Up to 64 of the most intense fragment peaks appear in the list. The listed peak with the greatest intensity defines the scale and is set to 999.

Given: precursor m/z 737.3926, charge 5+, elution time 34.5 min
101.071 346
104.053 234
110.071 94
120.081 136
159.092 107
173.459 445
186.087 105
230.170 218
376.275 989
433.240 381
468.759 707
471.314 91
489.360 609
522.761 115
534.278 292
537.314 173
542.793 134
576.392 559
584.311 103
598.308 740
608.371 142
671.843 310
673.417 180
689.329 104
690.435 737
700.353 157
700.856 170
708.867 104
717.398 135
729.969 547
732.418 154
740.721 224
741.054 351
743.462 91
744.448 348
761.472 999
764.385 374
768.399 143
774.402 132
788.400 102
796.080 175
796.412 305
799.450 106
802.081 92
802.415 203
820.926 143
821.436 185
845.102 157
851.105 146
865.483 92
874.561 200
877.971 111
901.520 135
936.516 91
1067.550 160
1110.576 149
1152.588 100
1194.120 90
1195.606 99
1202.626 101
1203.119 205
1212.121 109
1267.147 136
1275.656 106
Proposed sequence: [TMT6plex]-QLHEQAMQFGQLLTHLDTTQQMIANSLK[TMT6plex] [confident, 98%]
Molecular formula: C155[13C]8H266N42[15N]2O48S2; Theoretical neutral mass: 3681.9377 Da; Share of listed intensity explained: 71%; Precursor neutral mass: 3681.927 Da
Assignments: 101.071 Q immonium | 104.053 M immonium | 110.071 H immonium | 120.081 F immonium | 186.087 GQ internal | 230.170 whole tag | 376.275 y1 | 433.240 b5^2 | 468.759 b6^2 | 471.314 b2 | 489.360 y2 | 534.278 b7^2 | 576.392 y3 | 598.308 b8^2 | 608.371 b3 | 671.843 b9^2 | 690.435 y4 | 700.353 b10^2 | 700.856 b10^2 isotope | 740.721 b17^3 | 741.054 b17^3 isotope | 743.462 y5-18 | 744.448 y5-17 | 761.472 y5 | 764.385 b11^2 | 774.402 b18^3 | 820.926 b12^2 | 874.561 y6 | 936.516 b6 | 1067.550 b7 | 1110.576 b17^2 | 1152.588 b18-17^2 | 1195.606 b8 | 1202.626 b19-18^2 | 1203.119 b19-17^2 | 1267.147 b20-17^2 | 1275.656 b20^2

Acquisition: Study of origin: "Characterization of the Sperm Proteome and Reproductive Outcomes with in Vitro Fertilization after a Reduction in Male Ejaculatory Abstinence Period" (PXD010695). Taxon: Homo sapiens. Protease: trypsin. Precursors were fragmented using HCD; instrument: Orbitrap Fusion.